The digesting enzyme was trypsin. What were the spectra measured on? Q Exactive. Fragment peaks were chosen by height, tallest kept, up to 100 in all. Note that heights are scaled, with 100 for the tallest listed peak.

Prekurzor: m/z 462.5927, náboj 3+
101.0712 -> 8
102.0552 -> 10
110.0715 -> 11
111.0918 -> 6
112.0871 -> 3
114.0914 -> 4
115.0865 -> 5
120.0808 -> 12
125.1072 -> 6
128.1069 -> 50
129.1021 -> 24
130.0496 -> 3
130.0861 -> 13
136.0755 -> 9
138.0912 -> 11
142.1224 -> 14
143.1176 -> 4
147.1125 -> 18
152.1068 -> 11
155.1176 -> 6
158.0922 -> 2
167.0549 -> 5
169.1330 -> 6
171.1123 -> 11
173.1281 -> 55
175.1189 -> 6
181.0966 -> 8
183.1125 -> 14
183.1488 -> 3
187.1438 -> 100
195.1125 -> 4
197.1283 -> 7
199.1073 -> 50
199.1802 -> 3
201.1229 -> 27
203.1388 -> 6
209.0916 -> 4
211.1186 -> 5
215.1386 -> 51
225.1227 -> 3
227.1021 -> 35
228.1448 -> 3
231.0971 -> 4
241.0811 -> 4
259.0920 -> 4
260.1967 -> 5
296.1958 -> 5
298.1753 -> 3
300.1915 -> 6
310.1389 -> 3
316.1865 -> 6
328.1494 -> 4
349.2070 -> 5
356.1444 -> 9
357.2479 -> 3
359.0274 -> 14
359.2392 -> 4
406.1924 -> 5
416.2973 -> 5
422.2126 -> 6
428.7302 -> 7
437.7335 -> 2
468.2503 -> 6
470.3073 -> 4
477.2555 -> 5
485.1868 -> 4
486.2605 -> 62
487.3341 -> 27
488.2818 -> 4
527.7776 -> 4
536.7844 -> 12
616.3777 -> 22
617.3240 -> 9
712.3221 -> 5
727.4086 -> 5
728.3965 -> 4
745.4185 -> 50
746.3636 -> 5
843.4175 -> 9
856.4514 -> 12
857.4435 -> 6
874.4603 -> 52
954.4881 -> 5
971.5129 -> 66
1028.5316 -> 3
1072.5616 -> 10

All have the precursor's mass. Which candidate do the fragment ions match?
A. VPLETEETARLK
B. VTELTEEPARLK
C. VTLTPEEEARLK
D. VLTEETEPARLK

Option C, VTLTPEEEARLK. How many b and y ions does each candidate match? 5 for A, 5 for B, 13 for C and 6 for D.

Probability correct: 99%
Fragment assignments: 187.1438 = int TL-CO, 971.5129 = y8, 486.2605 = y8²⁺, 173.1281 = a2, 874.4603 = y7, 215.1386 = int TL, 199.1073 = int TP, 745.4185 = y6, 227.1021 = int PE, 201.1229 = b2, 487.3341 = y4, 129.1021 = y1-H2O, 616.3777 = y5, 147.1125 = y1, 183.1125 = b2-H2O, 130.0861 = y1-NH3, 536.7844 = y9²⁺, 856.4514 = y7-H2O, 171.1123 = int TP-CO, 102.0552 = imm(E), 1072.5616 = y9, 356.1444 = int PEE, 181.0966 = int TP-H2O, 428.7302 = y7-H2O²⁺, 197.1283 = int TL-H2O, 316.1865 = int TLT, 727.4086 = y6-H2O, 296.1958 = b3-H2O, 260.1967 = y2, 416.2973 = y3, 954.4881 = y8-NH3, 712.3221 = int PEEEAR, 477.2555 = y8-H2O²⁺, 259.0920 = int EE, 328.1494 = int TPE, 470.3073 = y4-NH3, 241.0811 = int EE-H2O, 728.3965 = y6-NH3, 231.0971 = int EE-CO, 209.0916 = int PE-H2O, 527.7776 = y9-H2O²⁺, 485.1868 = int PEEE, 298.1753 = int TLT-H2O, 112.0871 = imm(R-NH3), 310.1389 = int TPE-H2O, 228.1448 = int AR, 437.7335 = y7²⁺